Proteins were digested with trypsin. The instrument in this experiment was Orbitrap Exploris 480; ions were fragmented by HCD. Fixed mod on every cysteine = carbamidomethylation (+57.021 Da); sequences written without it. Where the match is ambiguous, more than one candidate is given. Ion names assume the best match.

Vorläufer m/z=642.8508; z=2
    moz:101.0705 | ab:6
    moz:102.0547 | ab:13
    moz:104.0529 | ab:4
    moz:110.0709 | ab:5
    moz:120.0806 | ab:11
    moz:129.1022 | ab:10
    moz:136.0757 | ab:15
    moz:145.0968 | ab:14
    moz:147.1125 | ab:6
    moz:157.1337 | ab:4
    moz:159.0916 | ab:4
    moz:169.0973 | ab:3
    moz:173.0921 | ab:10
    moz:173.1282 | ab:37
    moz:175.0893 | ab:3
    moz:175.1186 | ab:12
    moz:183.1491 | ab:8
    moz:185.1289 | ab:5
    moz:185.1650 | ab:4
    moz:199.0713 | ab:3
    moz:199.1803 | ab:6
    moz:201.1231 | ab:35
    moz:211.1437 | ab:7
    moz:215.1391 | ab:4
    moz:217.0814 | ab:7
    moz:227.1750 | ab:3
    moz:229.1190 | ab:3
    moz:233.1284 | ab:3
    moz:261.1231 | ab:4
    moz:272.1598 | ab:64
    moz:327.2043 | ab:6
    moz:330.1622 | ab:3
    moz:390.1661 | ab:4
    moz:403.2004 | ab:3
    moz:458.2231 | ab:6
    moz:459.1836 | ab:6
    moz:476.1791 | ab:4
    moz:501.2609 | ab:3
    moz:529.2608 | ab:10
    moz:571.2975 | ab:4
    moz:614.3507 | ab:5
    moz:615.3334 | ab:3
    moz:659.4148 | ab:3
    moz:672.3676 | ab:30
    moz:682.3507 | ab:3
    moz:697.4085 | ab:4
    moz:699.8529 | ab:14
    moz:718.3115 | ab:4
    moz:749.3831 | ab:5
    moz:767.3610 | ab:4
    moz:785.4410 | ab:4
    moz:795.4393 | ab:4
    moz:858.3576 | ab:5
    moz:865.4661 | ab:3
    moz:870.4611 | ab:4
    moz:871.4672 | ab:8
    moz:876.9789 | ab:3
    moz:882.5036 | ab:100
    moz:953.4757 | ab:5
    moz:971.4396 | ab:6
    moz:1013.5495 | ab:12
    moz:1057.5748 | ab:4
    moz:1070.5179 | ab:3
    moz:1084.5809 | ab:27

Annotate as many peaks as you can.
175.12 (y1 +R), 672.37 (y6), 882.50 (y8 +PI), 1013.55 (y9 +M), 1084.58 (y10 +A), 201.12 (b2 +TV), 272.16 (b3 +A), 403.20 (b4 +M), 173.13 (a2), 157.13 (internal-AL-CO), 169.10 (internal-PA), 183.15 (internal-PI-CO), 185.13 (internal-AL), 199.07 (internal-SE-H2O), 211.14 (internal-PI), 217.08 (internal-SE), 102.05 (imm E), 104.05 (imm M)

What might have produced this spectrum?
{"TVAMPIPALSER": "99%"}